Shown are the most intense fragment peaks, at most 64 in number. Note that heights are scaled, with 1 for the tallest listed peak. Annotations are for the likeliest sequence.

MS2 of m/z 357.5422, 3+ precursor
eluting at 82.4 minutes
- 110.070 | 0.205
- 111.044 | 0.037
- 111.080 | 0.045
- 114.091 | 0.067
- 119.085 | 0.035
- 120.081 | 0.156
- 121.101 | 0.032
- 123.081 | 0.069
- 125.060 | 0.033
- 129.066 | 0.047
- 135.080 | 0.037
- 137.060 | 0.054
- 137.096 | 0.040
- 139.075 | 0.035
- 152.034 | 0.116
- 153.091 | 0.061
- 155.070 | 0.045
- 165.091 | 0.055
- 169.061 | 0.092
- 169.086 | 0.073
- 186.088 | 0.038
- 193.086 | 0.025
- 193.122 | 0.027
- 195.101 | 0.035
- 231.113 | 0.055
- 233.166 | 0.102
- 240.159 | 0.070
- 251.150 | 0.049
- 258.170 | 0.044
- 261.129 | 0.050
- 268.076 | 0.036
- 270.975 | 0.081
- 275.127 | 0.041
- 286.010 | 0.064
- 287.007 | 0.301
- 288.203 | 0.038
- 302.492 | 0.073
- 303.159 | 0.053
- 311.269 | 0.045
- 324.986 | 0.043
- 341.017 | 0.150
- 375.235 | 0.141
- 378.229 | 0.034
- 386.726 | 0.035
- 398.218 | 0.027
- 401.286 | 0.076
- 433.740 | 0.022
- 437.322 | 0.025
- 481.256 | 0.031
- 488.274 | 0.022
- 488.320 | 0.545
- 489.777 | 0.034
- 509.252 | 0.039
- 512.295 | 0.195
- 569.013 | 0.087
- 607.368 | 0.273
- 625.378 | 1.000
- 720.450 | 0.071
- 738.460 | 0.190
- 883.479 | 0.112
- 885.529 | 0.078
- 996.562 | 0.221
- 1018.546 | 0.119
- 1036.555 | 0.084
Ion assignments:
imm H	110.070
y1-H2O+	114.091
imm F	120.081
b2-NH3+	169.061
b2+	186.088
internal LH	251.150
y2+	288.203
internal FLH	398.218
y3+	401.286
y4+	488.320
y5-H2O+	607.368
y5+	625.378
y6-H2O+	720.450
y6+	738.460
y7+	885.529
y8-NH3+	996.562
ID: GQFLHSLRL, probability 99%
Formula: C49H79N15O12 | Cleavages seen: 6 of 8 | From protein: 11-beta-hydroxysteroid dehydrogenase type 2 (HSD11B2, P80365) | Species: Homo sapiens | Observed mass: 1069.605 Da | Stretches of unproven order: G1-Q2, R8-L9

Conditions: Sample source (organism): Homo sapiens. Sample details: material: primary tumor tissue (colon); clinical group: colorectal adenocarcinoma; extract: HLA class I peptides (W6/32 immunoprecipitation). The peptides went into the measurement without being digested by a protease. Spectra were acquired on Orbitrap Ascend.